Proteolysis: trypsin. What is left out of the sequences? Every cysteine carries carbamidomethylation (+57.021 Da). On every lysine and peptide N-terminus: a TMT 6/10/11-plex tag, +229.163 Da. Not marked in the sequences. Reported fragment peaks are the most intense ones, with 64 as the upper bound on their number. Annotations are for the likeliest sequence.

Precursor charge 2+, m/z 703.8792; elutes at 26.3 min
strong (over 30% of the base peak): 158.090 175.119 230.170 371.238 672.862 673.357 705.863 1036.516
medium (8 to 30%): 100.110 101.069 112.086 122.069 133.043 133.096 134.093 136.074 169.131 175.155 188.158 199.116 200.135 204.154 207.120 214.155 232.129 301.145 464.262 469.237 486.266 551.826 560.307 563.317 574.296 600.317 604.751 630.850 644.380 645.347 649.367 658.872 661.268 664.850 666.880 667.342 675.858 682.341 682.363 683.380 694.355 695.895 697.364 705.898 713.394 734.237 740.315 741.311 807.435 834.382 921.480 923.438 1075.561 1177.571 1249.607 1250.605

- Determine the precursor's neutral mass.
  The value is 1405.744 Da, the product of (m/z − 1.00728) and 2.

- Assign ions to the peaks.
  175.119 -> y1 +R, 371.238 -> y3 +PV, 486.266 -> y4 +D, 600.317 -> y5 +N, 713.394 -> y6 +L, 464.262 -> b2 +AY, 694.355 -> b4 +TE, 807.435 -> b5 +L, 921.480 -> b6 +N, 1036.516 -> b7 +D, 158.090 -> y1-NH3, 469.237 -> y4-NH3, 112.086 -> imm R-NH3, 136.074 -> imm Y, 230.170 -> tag ion

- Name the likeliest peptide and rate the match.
  AYTELNDPVR - near certain, 99%

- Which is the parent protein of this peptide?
  Lysine--tRNA ligase (HaLaN_06828, A0A699YQ06, Haematococcus lacustris), residues 444 to 453.

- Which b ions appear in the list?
  b2, b4, b5, b6 and b7.

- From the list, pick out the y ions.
  y1, y3, y4, y5 and y6.

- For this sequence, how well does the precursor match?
  The deviation from the calculated m/z of 703.8775 is +2.4 ppm.